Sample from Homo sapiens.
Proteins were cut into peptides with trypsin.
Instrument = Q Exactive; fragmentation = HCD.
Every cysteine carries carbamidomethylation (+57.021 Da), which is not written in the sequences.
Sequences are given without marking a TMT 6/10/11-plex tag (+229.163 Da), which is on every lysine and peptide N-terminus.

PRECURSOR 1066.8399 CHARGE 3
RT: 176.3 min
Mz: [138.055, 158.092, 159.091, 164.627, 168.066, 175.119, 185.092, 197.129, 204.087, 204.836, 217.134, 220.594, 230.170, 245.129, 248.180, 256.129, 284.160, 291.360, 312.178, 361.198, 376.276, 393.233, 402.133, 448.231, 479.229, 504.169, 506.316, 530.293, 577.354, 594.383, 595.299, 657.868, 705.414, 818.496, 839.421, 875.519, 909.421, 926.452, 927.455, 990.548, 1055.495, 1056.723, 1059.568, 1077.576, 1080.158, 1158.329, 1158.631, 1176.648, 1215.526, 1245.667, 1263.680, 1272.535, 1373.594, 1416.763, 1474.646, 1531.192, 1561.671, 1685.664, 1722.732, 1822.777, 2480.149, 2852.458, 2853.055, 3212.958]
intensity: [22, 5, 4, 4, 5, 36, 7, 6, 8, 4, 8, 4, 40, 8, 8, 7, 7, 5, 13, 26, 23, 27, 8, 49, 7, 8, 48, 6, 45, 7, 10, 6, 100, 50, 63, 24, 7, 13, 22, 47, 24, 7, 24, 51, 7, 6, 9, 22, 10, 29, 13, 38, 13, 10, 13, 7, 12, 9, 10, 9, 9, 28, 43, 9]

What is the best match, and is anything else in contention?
{"YLAQIGDSVSLTCSTTGCESPFFSWR": "confident"}

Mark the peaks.
175.119 = y1 +R, 361.198 = y2 +W, 448.231 = y3 +S, 595.299 = y4 +F, 839.421 = y6 +PF, 926.452 = y7 +S, 1055.495 = y8 +E, 1215.526 = y9 +C, 1373.594 = y11 +TG, 1474.646 = y12 +T, 1561.671 = y13 +S, 393.233 = b1 +Y, 506.316 = b2 +L, 577.354 = b3 +A, 705.414 = b4 +Q, 818.496 = b5 +I, 875.519 = b6 +G, 990.548 = b7 +D, 1077.576 = b8 +S, 1176.648 = b9 +V, 1263.680 = b10 +S, 158.092 = y1-NH3, 909.421 = y7-NH3, 1059.568 = b8-H2O, 1158.631 = b9-H2O, 1245.667 = b10-H2O, 185.092 = internal-SP, 217.134 = internal-PF-CO, 245.129 = internal-PF, 479.229 = internal-SPFF, 159.091 = immonium W, 230.170 = intact tag